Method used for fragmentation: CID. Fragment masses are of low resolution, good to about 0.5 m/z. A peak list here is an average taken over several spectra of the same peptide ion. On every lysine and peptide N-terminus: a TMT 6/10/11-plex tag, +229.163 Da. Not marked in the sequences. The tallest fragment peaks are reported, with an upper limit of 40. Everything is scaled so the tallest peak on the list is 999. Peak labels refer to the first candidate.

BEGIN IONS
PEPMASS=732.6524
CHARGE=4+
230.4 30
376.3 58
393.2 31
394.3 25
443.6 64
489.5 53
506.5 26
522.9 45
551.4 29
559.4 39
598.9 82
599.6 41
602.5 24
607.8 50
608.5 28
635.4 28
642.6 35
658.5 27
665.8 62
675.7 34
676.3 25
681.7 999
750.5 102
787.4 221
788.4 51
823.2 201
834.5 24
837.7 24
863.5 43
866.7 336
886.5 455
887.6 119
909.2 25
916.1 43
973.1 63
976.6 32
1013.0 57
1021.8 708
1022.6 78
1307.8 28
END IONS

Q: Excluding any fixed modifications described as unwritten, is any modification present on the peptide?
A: No modification to report.

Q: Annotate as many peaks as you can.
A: 522.9: y7²⁺; 551.4: y8²⁺; 607.8: y9²⁺; 823.2: y12²⁺; 866.7: y13²⁺; 916.1: y14²⁺; 973.1: y15²⁺; 1021.8: y16²⁺; 681.7: y16³⁺; 559.4: b3; 658.5: b4; 787.4: b5; 886.5: b6; 598.9: b9²⁺ or y9-H2O²⁺; 788.4: b5 isotope; 887.6: b6 isotope

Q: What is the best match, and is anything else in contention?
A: {"ETVVEVPNVSWEDIGGLENVKR": 0.99}

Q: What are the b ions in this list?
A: b3, b4, b5 and b6.